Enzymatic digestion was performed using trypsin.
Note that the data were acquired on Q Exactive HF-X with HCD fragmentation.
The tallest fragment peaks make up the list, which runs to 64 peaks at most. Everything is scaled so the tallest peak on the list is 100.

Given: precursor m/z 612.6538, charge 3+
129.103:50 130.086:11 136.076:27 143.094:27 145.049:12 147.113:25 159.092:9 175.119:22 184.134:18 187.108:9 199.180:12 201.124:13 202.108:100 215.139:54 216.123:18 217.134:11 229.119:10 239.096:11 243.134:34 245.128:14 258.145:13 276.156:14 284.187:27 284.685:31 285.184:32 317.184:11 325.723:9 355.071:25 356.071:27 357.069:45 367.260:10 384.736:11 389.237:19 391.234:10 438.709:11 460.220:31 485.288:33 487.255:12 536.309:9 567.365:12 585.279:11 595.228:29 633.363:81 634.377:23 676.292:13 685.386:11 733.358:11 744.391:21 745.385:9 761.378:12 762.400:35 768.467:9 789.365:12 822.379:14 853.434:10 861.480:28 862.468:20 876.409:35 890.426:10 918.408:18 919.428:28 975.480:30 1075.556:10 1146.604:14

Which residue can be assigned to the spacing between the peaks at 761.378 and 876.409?
The step is 115.031; aspartate (D) has residue mass 115.027 and matches it.

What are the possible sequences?
LEGDKFADVVEPFLEK - 99%

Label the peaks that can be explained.
633.36 y5
215.14 a2
129.10 y1-H2O
762.40 y6
876.41 b8
243.13 b2
975.48 b9
861.48 y7
147.11 y1
744.39 y6-H2O
389.24 y3
1146.60 y10
276.16 y2
258.15 y2-H2O
761.38 b7
487.26 int(EPFL)
130.09 y1-NH3
438.71 b8²⁺
317.18 y5²⁺
1075.56 y9
745.39 y6-NH3
536.31 y4

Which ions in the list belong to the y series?
y1, y2, y3, y4, y5, y6, y7, y9 and y10.

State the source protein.
Formin-like 1 (FOL1, D7FPH1), residues 1018 to 1033.

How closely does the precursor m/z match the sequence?
Computed m/z 612.6524, giving +2.3 ppm error.